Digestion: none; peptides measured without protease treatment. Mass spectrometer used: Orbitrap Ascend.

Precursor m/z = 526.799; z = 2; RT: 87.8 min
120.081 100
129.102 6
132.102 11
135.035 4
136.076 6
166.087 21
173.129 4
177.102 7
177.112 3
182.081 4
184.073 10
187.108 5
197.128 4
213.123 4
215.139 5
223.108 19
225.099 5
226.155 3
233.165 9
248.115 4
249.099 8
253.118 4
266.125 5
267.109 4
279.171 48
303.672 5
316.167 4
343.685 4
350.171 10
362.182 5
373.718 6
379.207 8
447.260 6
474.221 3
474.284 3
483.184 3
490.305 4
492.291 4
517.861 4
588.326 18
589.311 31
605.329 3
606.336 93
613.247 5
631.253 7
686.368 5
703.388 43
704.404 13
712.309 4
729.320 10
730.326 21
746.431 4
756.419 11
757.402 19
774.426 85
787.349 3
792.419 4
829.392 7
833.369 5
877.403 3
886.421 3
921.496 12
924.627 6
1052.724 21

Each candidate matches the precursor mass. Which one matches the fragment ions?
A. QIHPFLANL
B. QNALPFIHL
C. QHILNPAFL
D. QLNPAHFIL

Candidate C. Matched b and y ions: 3 for A, 2 for B, 11 for C and 2 for D.

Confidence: 99%
Assigned peaks: F immonium = 120.08 | y1 = 132.10 | b2-H2O = 248.12 | b2-NH3 = 249.10 | b2 = 266.13 | y2 = 279.17 | b5++ = 303.67 | int. PAF = 316.17 | b6-NH3++ = 343.69 | b3-NH3 = 362.18 | b3 = 379.21 | y4 = 447.26 | b4-H2O = 474.28 | b4 = 492.29 | b5-H2O = 588.33 | b5-NH3 = 589.31 | b5 = 606.34 | b6-NH3 = 686.37 | b6 = 703.39 | a7 = 746.43 | b7-H2O = 756.42 | b7-NH3 = 757.40 | b7 = 774.43 | b8 = 921.50